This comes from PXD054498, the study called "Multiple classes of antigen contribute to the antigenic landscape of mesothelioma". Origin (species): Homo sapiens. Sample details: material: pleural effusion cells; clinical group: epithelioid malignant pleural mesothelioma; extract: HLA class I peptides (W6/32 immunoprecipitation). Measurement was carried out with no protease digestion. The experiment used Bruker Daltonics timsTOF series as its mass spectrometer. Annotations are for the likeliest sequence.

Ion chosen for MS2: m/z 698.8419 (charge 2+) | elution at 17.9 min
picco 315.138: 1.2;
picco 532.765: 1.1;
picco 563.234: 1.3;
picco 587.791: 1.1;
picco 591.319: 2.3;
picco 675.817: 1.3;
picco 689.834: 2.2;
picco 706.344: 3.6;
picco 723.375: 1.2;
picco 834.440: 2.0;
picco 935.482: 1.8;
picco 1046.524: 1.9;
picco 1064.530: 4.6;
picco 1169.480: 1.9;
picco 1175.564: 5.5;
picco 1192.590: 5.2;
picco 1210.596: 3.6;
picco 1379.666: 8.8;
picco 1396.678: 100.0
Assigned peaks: 315.14 y2-H2O; 532.77 b9++; 563.23 y4; 587.79 b10-H2O++; 591.32 b5; 689.83 p-H2O++; 706.34 b6; 834.44 b7; 935.48 b8; 1046.52 b9-H2O; 1064.53 b9; 1175.56 b10-NH3; 1192.59 b10; 1396.68 p
Interpretation: ASRYLDKTEQW (secure, 99%)
Modified residues: none; Monoisotopic mass: 1395.6783 Da; Precursor error: -6.5 ppm; Backbone bonds with an ion: 6 of 10; Precursor neutral mass: 1395.669 Da; Residues whose order the peaks leave open: A1-L5